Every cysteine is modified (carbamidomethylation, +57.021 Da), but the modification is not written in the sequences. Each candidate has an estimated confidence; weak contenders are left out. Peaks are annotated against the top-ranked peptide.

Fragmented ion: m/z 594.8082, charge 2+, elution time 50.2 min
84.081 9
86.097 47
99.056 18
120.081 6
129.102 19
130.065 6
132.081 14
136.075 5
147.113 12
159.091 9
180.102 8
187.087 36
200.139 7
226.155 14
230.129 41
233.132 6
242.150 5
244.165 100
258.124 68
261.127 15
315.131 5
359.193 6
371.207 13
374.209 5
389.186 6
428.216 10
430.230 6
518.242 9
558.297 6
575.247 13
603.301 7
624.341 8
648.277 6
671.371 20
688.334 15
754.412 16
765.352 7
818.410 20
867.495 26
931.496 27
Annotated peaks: {"84.081": "Imm-K-NH3", "86.097": "Imm-L/I", "129.102": "y1-H2O", "147.113": "y1", "159.091": "Imm-W", "226.155": "y2-H2O", "230.129": "a2", "233.132": "internal LM[+15.9949]-CO", "242.150": "internal LQ", "244.165": "y2", "258.124": "b2", "261.127": "internal LM[+15.9949]", "315.131": "internal QAD", "359.193": "y3", "371.207": "b3", "374.209": "internal LM[+15.9949]L", "389.186": "internal M[+15.9949]LQ", "428.216": "internal LQAD", "430.230": "y4", "518.242": "b4", "671.371": "y6", "754.412": "y7-CH4SO", "818.410": "y7", "867.495": "y8-CH4SO", "931.496": "y8"}
Assignment: AWLM[+15.9949]LQADPK
Certainty: firm
Bonds covered: 7 of 9
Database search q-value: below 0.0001
Taxon: Sordaria macrospora
Observed mass: 1187.602 Da
Residues the ladder does not order: A1-W2, L5-Q6

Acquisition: Sample from Sordaria macrospora. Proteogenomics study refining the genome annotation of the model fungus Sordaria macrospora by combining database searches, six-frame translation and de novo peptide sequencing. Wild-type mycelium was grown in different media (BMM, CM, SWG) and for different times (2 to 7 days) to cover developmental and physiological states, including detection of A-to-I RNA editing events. Sample details: strain: R19027 (wild type); genotype: wild type; genome: PRJNA391581; material: mycelium; time: 7 days; medium: BMM liquid medium; method: trypsin digestion, pH 8. The peptides result from digestion with trypsin.